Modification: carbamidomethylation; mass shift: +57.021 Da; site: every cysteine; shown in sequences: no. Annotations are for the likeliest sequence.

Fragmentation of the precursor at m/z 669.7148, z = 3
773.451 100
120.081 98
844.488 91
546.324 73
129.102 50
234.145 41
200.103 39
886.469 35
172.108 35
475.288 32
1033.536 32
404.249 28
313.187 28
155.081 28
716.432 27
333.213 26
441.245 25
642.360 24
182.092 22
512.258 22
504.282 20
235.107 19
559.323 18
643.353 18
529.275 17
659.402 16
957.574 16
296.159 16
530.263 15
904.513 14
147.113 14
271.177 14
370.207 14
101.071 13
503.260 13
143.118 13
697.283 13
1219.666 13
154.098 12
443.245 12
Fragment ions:
147.11,y1 +K
234.15,y2 +S
333.21,y3 +V
404.25,y4 +A
475.29,y5 +A
546.32,y6 +A
659.40,y7 +I
716.43,y8 +G
773.45,y9 +G
844.49,y10 +A
957.57,y11 +L
1219.67,y13 +DF
904.51,y18++
200.10,b2 +QA
313.19,b3 +L
129.10,y1-H2O
182.09,b2-H2O
296.16,b3-NH3
529.28,b5-H2O
530.26,b5-NH3
642.36,b6-H2O
886.47,b8-NH3
443.25,b8-H2O++
1033.54,b9-NH3
101.07,a1
172.11,a2
235.11,int(SF)
504.28,int(FLKD)
120.08,imm(F)
Call: QALSFLKDFLAGGIAAAVSK
Chance of being right: 0.99
Monoisotopic mass: 2006.1201 Da | Precursor error: +1.2 ppm | Share of listed intensity explained: 84% | Backbone bonds with an ion: 14 of 19 | Termini: one end was not made by the enzyme

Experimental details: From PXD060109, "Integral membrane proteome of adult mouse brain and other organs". The material is from Mus musculus. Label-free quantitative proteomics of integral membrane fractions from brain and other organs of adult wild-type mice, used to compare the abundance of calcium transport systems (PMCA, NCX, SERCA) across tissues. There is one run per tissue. Membrane preparations extracted with 100 mM Na2CO3 pH 11, pellets solubilized in ComplexioLyte91, short SDS-PAGE, in-gel tryptic digestion; nanoLC C18 reversed-phase, LTQ Orbitrap XL (also Q Exactive HF-X), label-free quantification. The digestion used trypsin.